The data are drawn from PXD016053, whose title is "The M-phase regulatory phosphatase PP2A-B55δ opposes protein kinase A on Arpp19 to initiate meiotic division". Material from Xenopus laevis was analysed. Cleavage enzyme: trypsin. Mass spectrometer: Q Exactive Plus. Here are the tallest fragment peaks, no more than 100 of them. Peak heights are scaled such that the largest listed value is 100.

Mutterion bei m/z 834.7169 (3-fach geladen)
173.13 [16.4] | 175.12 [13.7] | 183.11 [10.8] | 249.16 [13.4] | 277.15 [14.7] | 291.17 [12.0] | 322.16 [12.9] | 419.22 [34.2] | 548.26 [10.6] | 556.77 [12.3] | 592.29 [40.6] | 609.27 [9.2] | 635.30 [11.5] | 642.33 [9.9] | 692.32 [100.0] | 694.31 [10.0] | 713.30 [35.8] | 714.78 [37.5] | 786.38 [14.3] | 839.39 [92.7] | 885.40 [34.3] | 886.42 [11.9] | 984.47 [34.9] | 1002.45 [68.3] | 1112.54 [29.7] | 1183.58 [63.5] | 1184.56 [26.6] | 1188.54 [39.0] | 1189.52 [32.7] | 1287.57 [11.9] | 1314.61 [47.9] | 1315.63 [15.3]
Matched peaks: 249.16 a2, 277.15 b2, 291.17 y3, 419.22 y4, 548.26 y5, 556.77 b9^2+, 592.29 b10^2+, 635.30 y6, 642.33 b5, 692.32 y7, 839.39 y8, 885.40 b7, 984.47 b8, 1002.45 y9, 1112.54 b9, 1183.58 b10, 1188.54 y10, 1314.61 b11
Top hit: YLVEHQDVQAMWYFGSEQGSK - confident, 99%
Elemental formula: C113H160N28O35S | Calculated monoisotopic mass: 2501.1322 Da | Precursor error: -1.3 ppm | Backbone bonds with an ion: 14 of 20 | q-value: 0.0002 | Residues whose order the peaks leave open: Y1-L2, V3-H5, Q6-D7, G19-K21